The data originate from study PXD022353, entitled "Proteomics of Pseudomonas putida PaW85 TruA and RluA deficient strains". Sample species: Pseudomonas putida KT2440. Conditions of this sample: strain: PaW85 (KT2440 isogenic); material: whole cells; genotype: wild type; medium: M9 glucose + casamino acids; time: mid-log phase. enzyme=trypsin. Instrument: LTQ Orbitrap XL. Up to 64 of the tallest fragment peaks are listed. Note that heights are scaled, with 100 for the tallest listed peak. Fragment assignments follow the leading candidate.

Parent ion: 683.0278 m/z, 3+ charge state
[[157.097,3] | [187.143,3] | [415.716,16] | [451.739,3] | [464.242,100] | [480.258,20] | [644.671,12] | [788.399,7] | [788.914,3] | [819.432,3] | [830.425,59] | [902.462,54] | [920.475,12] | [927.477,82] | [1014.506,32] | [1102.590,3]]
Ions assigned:
mz,ion
187.14,a2
415.72,y8(2+)
451.74,b8-H2O(2+)
464.24,y9(2+)
480.26,b4
819.43,b7
830.43,y8
902.46,b8-H2O
920.48,b8
927.48,y9
1014.51,y10
1102.59,b10-H2O
What it could be:
* LTHQPLETLSPPEDIASAK (90%)
PTMs: none | Molecular formula: C90H147N23O31 | Calculated monoisotopic mass: 2046.0633 Da | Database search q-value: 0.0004 | Species: Pseudomonas putida | Observed mass: 2046.062 Da | Order taken from the database: L1-Q4, P5-E7, P12-K19